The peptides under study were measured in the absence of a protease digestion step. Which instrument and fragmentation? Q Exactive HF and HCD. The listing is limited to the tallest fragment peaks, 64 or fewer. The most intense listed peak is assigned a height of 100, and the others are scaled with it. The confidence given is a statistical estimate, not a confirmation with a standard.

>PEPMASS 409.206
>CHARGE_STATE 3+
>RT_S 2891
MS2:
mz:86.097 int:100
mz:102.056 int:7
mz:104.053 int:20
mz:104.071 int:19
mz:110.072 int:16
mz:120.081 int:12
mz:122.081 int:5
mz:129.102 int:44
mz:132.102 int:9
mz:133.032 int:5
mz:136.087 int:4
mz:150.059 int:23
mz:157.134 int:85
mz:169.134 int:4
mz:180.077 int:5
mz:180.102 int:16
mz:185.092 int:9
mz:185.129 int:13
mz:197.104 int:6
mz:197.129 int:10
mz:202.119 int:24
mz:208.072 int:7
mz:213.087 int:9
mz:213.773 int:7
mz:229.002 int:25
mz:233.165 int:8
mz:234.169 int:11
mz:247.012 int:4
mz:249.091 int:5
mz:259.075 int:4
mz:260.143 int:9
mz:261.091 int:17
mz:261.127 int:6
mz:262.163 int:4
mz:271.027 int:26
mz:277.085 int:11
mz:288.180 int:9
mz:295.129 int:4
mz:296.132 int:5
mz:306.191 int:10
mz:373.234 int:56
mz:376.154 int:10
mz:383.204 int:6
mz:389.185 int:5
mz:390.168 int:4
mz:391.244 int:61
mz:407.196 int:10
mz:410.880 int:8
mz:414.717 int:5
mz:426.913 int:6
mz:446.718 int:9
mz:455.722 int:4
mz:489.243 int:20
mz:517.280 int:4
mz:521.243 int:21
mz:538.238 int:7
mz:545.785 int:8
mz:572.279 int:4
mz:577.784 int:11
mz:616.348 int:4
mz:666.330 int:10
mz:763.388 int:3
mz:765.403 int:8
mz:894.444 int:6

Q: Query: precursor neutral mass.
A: First m/z − 1.00728, then × 3: 1224.596 Da.

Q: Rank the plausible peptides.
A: ALM(ox)EVKMKEM - high

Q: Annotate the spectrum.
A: y1 at 150.06, y3 at 407.20, y4 at 538.24, y5 at 666.33, y6 at 765.40, y6++ at 383.20, y7 at 894.44, y8++ at 521.24, y9++ at 577.78, b2 at 185.13, y2-H2O at 261.09, y3-H2O at 389.19, y3-NH3 at 390.17, y8-CH4SO++ at 489.24, y9-CH4SO++ at 545.79, a2 at 157.13, int M(ox)EV at 376.15, int KMKE at 517.28, imm. L/I at 86.10, imm. E at 102.06, imm. M at 104.05

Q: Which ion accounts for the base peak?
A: The identity of the m/z 86.097 peak is imm. L/I: the immonium ion of leucine or isoleucine.

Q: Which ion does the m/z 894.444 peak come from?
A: The annotation at m/z 894.444 is y7, which stands for the last 7 residues (EVKMKEM), charge 1+.